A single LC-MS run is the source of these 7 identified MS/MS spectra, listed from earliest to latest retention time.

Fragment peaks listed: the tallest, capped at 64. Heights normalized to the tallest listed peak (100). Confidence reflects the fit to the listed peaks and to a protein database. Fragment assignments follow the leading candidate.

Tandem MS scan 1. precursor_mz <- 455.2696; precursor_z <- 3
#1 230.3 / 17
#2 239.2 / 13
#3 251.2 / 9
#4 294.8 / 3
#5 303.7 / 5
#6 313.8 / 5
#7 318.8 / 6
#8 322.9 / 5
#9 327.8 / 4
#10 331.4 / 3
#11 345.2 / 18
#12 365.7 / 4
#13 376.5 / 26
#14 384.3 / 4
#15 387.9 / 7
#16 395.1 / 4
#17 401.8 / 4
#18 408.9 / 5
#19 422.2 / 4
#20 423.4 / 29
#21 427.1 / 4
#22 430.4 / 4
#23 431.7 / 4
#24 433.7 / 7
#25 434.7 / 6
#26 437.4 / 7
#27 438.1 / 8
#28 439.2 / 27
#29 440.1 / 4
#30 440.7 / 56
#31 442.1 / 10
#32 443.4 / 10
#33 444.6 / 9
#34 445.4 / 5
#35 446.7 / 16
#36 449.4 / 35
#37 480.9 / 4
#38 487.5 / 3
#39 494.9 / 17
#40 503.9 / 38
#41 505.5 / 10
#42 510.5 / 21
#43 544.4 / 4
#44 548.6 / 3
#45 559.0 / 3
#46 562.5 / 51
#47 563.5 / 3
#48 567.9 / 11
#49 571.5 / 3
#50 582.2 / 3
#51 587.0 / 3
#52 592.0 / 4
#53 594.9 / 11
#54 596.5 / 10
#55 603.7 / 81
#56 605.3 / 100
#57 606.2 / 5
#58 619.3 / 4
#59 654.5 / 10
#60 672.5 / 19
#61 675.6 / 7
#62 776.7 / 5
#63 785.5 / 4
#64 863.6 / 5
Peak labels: 251.2 [b2++], 345.2 [b1 or b4++], 376.5 [y1], 401.8 [b5++], 423.4 [y6-H2O++], 430.4 [b6++], 449.4 [precursor-H2O+++], 494.9 [b7++], 505.5 [y2], 510.5 [y7++], 562.5 [y3], 563.5 [y3 isotope], 675.6 [y4], 776.7 [y5], 863.6 [y6]
Possible sequences:
1. [+229.1629]-DRSTLGEK[+229.1629] (prob. 99%)
Modified residues: a TMT 6/10/11-plex tag on the N-terminus and a TMT 6/10/11-plex tag on K8; Formula: C52[13C]8H104N14[15N]2O19; Theoretical neutral mass: 1362.7873 Da; Precursor mass error: -0.2 ppm; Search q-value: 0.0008

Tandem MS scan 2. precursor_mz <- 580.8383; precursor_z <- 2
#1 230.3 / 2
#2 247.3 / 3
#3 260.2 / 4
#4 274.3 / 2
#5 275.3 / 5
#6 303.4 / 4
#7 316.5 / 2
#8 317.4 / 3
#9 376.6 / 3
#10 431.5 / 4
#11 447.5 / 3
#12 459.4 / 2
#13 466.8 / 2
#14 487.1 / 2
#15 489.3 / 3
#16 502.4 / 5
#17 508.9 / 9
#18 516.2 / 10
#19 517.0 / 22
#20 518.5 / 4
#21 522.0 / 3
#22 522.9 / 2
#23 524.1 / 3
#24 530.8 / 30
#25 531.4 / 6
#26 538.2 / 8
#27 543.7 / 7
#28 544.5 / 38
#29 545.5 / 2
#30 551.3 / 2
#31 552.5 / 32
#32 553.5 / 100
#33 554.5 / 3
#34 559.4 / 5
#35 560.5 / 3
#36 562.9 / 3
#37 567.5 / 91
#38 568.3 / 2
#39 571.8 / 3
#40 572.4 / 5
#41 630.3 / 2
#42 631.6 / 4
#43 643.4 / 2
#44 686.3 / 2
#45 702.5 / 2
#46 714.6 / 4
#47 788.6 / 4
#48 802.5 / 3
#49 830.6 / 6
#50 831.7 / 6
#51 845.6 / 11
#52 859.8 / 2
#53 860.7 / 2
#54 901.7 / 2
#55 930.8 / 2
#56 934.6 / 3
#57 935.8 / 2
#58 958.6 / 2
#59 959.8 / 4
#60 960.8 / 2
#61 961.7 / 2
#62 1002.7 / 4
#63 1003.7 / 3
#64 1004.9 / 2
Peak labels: 376.6 [y1], 447.5 [y2], 502.4 [a3], 530.8 [b3], 544.5 [y3], 545.5 [y3 isotope], 631.6 [y4], 714.6 [b5], 860.7 [y6]
Possible sequences:
1. [+229.1629]-ANDSPAK[+229.1629] (prob. 90%)
Modified residues: a TMT 6/10/11-plex tag on the N-terminus and a TMT 6/10/11-plex tag on K7; Formula: C44[13C]8H87N11[15N]2O16; Theoretical neutral mass: 1159.6603 Da; Precursor mass error: +1.5 ppm; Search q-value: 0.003

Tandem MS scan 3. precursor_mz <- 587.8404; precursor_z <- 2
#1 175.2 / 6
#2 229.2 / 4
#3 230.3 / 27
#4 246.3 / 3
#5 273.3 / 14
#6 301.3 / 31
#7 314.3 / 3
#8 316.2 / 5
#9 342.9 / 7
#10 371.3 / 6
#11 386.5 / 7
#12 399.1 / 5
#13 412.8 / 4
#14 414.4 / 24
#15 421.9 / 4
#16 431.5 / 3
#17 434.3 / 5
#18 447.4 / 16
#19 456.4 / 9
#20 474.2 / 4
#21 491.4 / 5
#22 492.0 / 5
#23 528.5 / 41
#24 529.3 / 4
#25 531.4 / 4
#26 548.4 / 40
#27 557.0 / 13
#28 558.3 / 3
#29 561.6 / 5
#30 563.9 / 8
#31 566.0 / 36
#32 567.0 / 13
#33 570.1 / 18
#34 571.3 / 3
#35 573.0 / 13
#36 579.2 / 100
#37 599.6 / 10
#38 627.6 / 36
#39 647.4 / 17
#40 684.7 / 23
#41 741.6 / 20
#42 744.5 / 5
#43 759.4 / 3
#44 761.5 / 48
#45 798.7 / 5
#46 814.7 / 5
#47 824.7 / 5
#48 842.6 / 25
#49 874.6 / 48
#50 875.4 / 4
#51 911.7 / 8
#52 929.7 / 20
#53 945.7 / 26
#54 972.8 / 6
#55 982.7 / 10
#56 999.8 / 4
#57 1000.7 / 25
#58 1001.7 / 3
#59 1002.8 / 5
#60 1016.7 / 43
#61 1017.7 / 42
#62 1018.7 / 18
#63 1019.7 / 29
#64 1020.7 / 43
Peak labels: 175.2 [y1], 229.2 [y2-NH3], 246.3 [y2], 273.3 [a1], 301.3 [b1], 316.2 [y3-NH3], 386.5 [a2], 414.4 [b2], 434.3 [y4], 491.4 [y5], 528.5 [b3], 529.3 [b3 isotope], 531.4 [y6-NH3], 548.4 [y6], 579.2 [precursor-H2O++], 599.6 [a4], 627.6 [b4], 647.4 [y7], 684.7 [b5], 741.6 [b6], 744.5 [y8-NH3], 761.5 [y8], 824.7 [b7-H2O], 842.6 [b7], 874.6 [y9], 911.7 [b8-H2O], 929.7 [b8], 972.8 [a9], 982.7 [b9-H2O], 1000.7 [b9], 1001.7 [b9 isotope]
Possible sequences:
1. [+229.1629]-ALNVGGTSAR (prob. 99%)
Modified residues: a TMT 6/10/11-plex tag on the N-terminus; Formula: C46[13C]4H88N15[15N]O16; Theoretical neutral mass: 1173.6669 Da; Precursor mass error: -0.5 ppm; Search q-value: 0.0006

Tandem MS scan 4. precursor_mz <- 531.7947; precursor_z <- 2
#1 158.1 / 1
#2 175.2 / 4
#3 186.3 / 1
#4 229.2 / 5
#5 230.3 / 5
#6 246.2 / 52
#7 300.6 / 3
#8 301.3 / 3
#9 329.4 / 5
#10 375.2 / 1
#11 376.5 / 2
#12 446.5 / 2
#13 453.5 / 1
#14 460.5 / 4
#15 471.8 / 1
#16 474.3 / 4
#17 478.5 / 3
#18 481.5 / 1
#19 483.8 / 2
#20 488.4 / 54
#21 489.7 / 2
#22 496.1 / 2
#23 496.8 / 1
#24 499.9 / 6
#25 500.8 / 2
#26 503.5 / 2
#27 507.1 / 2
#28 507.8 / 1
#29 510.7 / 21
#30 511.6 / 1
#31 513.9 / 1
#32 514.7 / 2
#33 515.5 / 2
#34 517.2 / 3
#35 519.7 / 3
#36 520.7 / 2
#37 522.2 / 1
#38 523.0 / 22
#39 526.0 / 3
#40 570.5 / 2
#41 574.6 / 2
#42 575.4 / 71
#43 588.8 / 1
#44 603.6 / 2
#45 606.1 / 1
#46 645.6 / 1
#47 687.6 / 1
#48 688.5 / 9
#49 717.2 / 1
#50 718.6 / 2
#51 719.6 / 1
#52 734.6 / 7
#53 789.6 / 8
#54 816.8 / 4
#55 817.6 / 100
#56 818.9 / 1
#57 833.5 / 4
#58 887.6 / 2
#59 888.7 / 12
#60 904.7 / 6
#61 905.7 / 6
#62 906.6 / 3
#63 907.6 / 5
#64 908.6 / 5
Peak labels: 175.2 [y1], 229.2 [y2-NH3], 246.2 [y2], 301.3 [a1], 329.4 [b1], 460.5 [b2], 488.4 [y4], 523.0 [precursor-H2O++], 575.4 [b3], 688.5 [b4], 734.6 [y6], 789.6 [a5], 817.6 [b5], 888.7 [b6]
Possible sequences:
1. [+229.1629]-VMDLEAR (prob. 99%)
Modified residues: a TMT 6/10/11-plex tag on the N-terminus; Formula: C42[13C]4H80N11[15N]O14S; Theoretical neutral mass: 1061.5742 Da; Precursor mass error: +0.6 ppm; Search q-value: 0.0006

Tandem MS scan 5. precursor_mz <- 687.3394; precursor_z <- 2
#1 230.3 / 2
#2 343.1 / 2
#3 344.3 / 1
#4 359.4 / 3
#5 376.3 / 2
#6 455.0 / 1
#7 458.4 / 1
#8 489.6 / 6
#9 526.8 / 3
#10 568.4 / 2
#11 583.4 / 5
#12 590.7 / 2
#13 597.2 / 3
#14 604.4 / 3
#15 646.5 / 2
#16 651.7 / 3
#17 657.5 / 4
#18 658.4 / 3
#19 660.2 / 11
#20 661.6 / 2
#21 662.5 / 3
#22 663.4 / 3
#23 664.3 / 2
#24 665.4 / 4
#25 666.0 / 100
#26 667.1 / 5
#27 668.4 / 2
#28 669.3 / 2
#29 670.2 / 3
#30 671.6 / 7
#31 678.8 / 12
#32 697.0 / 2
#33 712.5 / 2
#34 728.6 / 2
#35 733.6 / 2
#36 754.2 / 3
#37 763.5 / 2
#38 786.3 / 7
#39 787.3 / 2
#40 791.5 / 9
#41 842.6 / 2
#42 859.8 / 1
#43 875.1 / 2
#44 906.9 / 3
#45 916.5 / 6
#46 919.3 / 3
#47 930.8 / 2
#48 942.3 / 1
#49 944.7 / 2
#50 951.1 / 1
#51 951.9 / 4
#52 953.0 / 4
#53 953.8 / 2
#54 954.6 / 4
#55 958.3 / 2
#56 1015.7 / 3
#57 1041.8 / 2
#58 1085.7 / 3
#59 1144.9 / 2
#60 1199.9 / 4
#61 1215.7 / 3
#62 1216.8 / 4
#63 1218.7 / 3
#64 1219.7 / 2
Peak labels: 359.4 [b1], 583.4 [y4], 662.5 [b4], 678.8 [precursor-H2O++], 791.5 [b5], 916.5 [y7], 954.6 [b6], 1015.7 [y8], 1085.7 [b7], 1199.9 [b8]
Possible sequences:
1. [+229.1629]-EVGFEYMNR (prob. 90%)
Modified residues: a TMT 6/10/11-plex tag on the N-terminus; Formula: C58[13C]4H93N14[15N]O18S; Theoretical neutral mass: 1372.6648 Da; Precursor mass error: -0.4 ppm; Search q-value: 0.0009

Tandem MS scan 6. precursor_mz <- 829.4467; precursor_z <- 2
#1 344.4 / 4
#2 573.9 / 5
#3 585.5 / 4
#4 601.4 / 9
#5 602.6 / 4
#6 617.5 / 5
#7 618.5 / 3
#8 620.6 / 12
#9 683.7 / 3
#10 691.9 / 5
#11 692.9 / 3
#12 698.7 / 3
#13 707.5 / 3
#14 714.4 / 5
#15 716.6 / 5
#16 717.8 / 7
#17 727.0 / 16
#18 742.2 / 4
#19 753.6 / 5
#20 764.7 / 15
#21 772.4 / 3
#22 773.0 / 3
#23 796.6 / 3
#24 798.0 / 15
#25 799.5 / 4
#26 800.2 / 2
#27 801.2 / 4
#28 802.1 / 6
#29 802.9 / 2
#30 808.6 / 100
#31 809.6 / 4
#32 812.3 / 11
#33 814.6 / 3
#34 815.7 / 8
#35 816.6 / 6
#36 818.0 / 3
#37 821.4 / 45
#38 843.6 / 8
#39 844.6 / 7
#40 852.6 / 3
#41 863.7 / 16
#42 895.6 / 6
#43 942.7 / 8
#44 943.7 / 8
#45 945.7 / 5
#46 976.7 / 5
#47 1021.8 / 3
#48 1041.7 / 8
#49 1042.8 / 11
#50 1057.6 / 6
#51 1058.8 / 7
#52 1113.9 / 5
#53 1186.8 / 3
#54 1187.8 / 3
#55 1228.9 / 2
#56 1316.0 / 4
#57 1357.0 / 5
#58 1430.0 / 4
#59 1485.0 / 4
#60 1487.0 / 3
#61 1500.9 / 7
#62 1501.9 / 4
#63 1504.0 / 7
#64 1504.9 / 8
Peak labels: 344.4 [b1], 601.4 [b3], 602.6 [b3 isotope], 617.5 [y4], 714.4 [b4], 716.6 [y5], 821.4 [precursor-NH3++], 843.6 [b5], 942.7 [b6], 1041.7 [b7], 1057.6 [y8], 1186.8 [y9]
Possible sequences:
1. [+229.1629]-NQELEVVWQQR (prob. 99%)
Modified residues: a TMT 6/10/11-plex tag on the N-terminus; Formula: C70[13C]4H117N20[15N]O22; Theoretical neutral mass: 1656.8787 Da; Precursor mass error: +0.1 ppm; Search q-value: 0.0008

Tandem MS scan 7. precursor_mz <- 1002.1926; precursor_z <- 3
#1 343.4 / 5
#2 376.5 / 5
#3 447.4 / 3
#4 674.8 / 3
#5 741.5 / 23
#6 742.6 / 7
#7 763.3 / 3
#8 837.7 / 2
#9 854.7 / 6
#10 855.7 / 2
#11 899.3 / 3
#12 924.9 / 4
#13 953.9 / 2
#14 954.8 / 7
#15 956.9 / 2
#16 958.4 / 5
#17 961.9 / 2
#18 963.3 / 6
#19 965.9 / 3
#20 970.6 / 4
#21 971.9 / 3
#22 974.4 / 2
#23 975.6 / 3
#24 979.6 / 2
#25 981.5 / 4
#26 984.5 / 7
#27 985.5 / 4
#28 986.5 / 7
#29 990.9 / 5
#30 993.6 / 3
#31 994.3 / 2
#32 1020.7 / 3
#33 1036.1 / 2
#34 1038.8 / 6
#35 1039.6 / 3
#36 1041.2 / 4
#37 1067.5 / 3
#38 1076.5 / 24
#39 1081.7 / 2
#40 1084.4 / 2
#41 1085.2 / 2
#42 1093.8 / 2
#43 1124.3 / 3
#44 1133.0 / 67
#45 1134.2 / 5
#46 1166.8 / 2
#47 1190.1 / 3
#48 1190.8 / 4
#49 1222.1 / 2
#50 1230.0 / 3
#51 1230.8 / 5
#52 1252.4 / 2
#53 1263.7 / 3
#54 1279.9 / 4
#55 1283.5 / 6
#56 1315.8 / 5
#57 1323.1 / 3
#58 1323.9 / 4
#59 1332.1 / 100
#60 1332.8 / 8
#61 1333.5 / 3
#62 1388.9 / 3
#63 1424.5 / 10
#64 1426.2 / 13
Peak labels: 343.4 [b1], 376.5 [y1], 447.4 [y2], 741.5 [b4], 742.6 [b4 isotope], 837.7 [y5], 854.7 [b5], 855.7 [b5 isotope], 899.3 [y13++], 963.3 [y14++], 1020.7 [y7-H2O], 1038.8 [y7], 1039.6 [y7 isotope], 1041.2 [b15++], 1076.5 [y16++], 1133.0 [y17++], 1279.9 [b19++], 1283.5 [y19++], 1332.1 [y20++]
Possible sequences:
1. [+229.1629]-LPWDIPEQC[+57.0215]REAIENSYQVAK[+229.1629] (prob. 99%)
Modified residues: a TMT 6/10/11-plex tag on the N-terminus, carbamidomethylation on C9 and a TMT 6/10/11-plex tag on K21; Formula: C128[13C]8H212N32[15N]2O40S; Theoretical neutral mass: 3003.5530 Da; Precursor mass error: +1.0 ppm; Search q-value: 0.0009

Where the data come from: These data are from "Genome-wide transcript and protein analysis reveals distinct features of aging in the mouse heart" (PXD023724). Organism of origin: Mus musculus. Recorded for this sample: strain: Diversity Outbred; material: heart; mixed in run: 10 mice of ages 6, 12 and 18 months, both sexes. enzyme=trypsin. Note that the data were acquired on Orbitrap Fusion with CID fragmentation. Fragment tolerance: 0.5 m/z.